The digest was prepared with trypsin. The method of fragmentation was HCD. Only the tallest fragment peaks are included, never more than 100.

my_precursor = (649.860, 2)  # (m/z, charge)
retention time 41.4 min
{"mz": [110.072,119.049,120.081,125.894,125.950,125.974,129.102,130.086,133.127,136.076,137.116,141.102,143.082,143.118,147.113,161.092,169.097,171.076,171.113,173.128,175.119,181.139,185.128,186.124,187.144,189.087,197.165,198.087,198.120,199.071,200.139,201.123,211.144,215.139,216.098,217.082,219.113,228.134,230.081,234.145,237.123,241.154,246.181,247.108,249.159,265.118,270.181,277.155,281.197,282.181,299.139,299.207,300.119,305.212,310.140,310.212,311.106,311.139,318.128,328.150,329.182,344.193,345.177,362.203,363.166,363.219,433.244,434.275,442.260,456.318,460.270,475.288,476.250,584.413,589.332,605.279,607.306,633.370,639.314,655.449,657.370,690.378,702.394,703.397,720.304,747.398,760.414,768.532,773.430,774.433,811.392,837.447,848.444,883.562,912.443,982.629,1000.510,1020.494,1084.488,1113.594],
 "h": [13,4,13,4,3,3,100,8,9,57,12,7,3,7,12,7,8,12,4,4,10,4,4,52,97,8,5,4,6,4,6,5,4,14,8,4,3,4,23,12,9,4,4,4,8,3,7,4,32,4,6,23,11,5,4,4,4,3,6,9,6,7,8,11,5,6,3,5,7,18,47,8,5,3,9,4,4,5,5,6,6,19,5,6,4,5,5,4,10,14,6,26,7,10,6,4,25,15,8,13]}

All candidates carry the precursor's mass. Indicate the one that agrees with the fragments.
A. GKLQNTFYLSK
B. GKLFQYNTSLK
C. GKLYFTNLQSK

Answer: C
Matched b and y ions per candidate: 8 for A, 5 for B and 11 for C.

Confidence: 0.99
What each peak is: 129.10 = y1-H2O, 136.08 = imm Y, 186.12 = b2, 281.20 = b3-H2O, 837.45 = y7, 1000.51 = y8, 299.21 = b3, 690.38 = y6, 1113.59 = y9, 120.08 = imm F, 234.15 = y2, 147.11 = y1, 362.20 = y3, 589.33 = y5, 130.09 = y1-NH3, 475.29 = y4, 169.10 = b2-NH3, 345.18 = y3-NH3, 344.19 = y3-H2O, 329.18 = int. TNL, 363.17 = int. FTN, 476.25 = int. FTNL, 282.18 = b3-NH3